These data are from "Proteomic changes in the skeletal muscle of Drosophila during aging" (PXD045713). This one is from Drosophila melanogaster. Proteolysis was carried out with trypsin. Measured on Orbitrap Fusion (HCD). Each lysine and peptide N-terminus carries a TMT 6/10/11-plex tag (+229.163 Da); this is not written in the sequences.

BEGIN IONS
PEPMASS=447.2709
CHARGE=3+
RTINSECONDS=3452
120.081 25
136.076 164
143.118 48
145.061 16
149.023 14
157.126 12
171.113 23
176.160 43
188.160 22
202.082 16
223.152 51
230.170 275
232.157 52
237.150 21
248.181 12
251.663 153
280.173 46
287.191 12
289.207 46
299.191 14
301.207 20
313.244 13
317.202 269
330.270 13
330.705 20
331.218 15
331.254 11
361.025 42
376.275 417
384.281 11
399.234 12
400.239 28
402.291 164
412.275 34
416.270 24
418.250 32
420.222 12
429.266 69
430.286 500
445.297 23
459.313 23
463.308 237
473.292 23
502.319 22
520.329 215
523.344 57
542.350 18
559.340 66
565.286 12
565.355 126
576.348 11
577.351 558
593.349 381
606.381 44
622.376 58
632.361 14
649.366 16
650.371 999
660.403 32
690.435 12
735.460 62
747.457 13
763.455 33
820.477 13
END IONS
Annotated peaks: y1 +K at 376.275, y2 +S at 463.308, y2++ at 232.157, y3 +G at 520.329, y4 +G at 577.351, y5 +L at 690.435, y6 +G at 747.457, b1 +S at 317.202, b2 +L at 430.286, b3 +Y at 593.349, b4 +G at 650.371, b5 +L at 763.455, b6 +G at 820.477, y2-H2O at 445.297, y2-H2O++ at 223.152, y3-H2O at 502.319, y3-H2O++ at 251.663, y4-H2O at 559.340, y4-H2O++ at 280.173, b2-H2O at 412.275, b4-H2O at 632.361, a1 at 289.207, a2 at 402.291, a3 at 565.355, a4 at 622.376, a5 at 735.460, int. GL-CO at 143.118, int. GS at 145.061, int. GL at 171.113, int. GGS at 202.082, imm Y at 136.076, whole tag at 230.170
Hits:
* SLYGLGGSK (prob. 0.99)
Cleavages seen: 8 of 8; Neutral mass: 1338.791 Da